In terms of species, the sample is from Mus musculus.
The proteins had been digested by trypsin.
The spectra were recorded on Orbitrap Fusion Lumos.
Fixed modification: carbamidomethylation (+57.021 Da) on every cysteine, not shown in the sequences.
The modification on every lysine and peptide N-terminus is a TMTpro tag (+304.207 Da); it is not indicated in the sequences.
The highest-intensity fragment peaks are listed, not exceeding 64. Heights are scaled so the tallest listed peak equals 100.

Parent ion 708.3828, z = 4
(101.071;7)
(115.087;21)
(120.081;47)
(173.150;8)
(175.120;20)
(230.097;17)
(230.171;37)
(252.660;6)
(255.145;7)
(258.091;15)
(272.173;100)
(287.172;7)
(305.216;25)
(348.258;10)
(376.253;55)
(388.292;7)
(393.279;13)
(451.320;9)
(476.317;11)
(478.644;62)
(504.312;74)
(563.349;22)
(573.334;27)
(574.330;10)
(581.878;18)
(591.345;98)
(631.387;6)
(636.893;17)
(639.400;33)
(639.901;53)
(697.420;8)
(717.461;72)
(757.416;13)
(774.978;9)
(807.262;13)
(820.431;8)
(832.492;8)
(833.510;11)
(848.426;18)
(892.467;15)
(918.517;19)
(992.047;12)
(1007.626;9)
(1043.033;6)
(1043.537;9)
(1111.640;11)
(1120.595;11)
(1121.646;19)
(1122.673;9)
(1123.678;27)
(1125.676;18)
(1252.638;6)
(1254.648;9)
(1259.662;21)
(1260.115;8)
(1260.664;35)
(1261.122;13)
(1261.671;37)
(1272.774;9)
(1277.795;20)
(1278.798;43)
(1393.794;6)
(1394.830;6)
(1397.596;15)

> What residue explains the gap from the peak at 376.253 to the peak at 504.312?
Peak-to-peak difference 128.059; matches glutamine (Q), residue mass 128.059.

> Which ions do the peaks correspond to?
272.173 (y2+), 591.345 (b3+), 504.312 (b2+), 717.461 (y7++), 478.644 (y7+++), 376.253 (b1+), 120.081 (Imm-F), 573.334 (b3-H2O+), 305.216 (intact tag), 563.349 (a3+), 175.120 (y1+), 918.517 (y11++), 848.426 (b5+), 230.097 (internal PC-CO), 1397.596 (b10+), 258.091 (internal PC), 992.047 (y12++), 1120.595 (y14++), 476.317 (a2+), 348.258 (a1+), 774.978 (y8++), 832.492 (y9++), 820.431 (a5+), 101.071 (Imm-Q), 255.145 (y2-NH3+)

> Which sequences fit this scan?
AQSPCFGDDDPAKKEPR, very high, 99%

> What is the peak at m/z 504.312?
You are looking at b2+ at m/z 504.312, which corresponds to the first 2 residues (AQ), charge 1+.

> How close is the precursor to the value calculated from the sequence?
The calculated value is m/z 708.3798, and the resulting error is +4.2 ppm.

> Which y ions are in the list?
y1, y2, y7, y8, y9, y11, y12 and y14.